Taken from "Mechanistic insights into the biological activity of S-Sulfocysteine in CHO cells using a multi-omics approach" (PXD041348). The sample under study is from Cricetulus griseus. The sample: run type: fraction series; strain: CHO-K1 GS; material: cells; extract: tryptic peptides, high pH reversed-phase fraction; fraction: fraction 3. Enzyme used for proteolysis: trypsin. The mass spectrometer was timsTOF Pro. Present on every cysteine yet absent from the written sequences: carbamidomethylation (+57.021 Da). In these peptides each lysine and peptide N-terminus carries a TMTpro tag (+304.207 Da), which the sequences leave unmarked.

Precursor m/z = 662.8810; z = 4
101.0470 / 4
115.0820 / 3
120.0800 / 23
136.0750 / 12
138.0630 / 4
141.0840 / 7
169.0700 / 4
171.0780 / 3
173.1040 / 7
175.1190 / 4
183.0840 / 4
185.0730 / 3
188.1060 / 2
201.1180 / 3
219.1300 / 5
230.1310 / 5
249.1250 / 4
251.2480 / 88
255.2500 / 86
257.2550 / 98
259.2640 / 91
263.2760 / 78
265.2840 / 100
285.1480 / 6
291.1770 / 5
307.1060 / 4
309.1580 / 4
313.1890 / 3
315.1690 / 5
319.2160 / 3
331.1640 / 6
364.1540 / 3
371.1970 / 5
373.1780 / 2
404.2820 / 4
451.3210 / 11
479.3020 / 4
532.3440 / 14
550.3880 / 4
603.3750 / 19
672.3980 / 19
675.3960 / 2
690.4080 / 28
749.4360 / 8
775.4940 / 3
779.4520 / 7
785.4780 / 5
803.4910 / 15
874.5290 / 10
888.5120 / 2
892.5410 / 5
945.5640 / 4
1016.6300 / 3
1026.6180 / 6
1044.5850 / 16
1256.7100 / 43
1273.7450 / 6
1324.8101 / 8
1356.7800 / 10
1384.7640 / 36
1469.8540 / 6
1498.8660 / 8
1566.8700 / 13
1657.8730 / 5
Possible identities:
1. GKYSPDQLCVLDNVK, near certain
PTMs: only the fixed ones
Chemical formula: C99[13C]21H197N23[15N]6O34S
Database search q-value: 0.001
Peak annotations: 136.0750 (Y immonium); 451.3210 (y1); 479.3020 (b3^2); 550.3880 (y2); 749.4360 (b8^2); 779.4520 (y4); 874.5290 (y5-H2O); 892.5410 (y5); 1026.6180 (b4-H2O); 1256.7100 (b6); 1356.7800 (a7); 1384.7640 (b7); 1657.8730 (b9)